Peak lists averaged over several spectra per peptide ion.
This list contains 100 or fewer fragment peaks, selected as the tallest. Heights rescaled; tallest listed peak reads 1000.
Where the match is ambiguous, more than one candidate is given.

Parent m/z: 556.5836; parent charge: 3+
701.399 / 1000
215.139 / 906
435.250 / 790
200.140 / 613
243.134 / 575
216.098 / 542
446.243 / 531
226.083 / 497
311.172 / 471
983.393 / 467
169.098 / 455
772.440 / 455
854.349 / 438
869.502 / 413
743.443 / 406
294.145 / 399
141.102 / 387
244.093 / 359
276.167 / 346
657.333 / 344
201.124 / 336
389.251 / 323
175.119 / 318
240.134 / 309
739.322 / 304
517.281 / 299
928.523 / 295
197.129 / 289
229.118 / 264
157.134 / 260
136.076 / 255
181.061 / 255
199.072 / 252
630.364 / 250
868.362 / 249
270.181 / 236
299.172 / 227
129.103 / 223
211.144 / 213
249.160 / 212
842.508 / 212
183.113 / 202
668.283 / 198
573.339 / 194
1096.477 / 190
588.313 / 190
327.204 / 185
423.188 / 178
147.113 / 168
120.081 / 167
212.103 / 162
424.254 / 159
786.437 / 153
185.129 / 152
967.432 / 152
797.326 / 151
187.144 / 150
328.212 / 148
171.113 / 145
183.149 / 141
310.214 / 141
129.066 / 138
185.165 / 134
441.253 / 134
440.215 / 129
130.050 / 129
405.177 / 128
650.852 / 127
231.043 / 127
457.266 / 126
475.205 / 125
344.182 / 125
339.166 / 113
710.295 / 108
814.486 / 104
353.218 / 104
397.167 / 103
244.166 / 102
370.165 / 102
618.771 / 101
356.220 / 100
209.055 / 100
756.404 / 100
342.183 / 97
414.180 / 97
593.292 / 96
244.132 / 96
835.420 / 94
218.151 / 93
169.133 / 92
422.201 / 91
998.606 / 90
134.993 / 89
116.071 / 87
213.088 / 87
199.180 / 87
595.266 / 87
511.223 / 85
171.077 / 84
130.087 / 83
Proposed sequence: ENITNLDAC[Glutathione]ITR
Confidence in the match: secure, 99%
Intensity explained: 16%; Backbone bonds with an ion: 8 of 11; Taxon: Escherichia coli; Residues whose order the peaks leave open: E1-N2, I3-N5
Peak assignments:
175.12	y1
276.17	y2
389.25	y3
797.33	y4
868.36	y5
983.39	y6
1096.48	y7
244.09	b2
226.08	b2-H2O
339.17	b3-H2O
440.22	b4-H2O
216.10	a2

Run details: Sample species: Escherichia coli. Peptides were fragmented with HCD.